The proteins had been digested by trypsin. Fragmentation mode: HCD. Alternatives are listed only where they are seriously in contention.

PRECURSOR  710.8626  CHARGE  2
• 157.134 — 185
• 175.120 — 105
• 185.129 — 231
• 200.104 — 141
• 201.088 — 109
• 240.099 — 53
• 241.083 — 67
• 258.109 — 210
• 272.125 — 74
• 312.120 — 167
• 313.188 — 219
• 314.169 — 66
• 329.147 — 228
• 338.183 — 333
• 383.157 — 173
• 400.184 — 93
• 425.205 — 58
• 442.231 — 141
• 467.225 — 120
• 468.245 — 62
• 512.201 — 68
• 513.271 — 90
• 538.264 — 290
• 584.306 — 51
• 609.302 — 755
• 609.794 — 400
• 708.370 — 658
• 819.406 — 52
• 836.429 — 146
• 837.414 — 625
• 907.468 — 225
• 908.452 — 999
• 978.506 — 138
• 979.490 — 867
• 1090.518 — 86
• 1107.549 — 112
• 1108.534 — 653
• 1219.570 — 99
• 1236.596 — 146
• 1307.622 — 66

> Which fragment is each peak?
175.120: y1
338.183: y2
467.225: y3
538.264: y4
609.302: y5
708.370: y6
837.414: y7
908.452: y8
979.490: y9
1108.534: y10
1236.596: y11
1307.622: y12
185.129: b2
313.188: b3
442.231: b4
513.271: b5
584.306: b6
819.406: y7-H2O
1090.518: y10-H2O
1219.570: y11-NH3
609.794: y11-H2O++
425.205: b4-NH3
157.134: a2
200.104: int AQ
201.088: int EA
240.099: int QE-H2O
258.109: int QE
272.125: int EAA
329.147: int AQE
400.184: int AQEA

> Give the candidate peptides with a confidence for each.
LAQEAAQ[Deamidated]VAAEYR
Chance of being right: 99%

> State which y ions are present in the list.
y1, y2, y3, y4, y5, y6, y7, y8, y9, y10, y11 and y12.

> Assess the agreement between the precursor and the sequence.
Expected m/z 710.8570; deviation +7.9 ppm.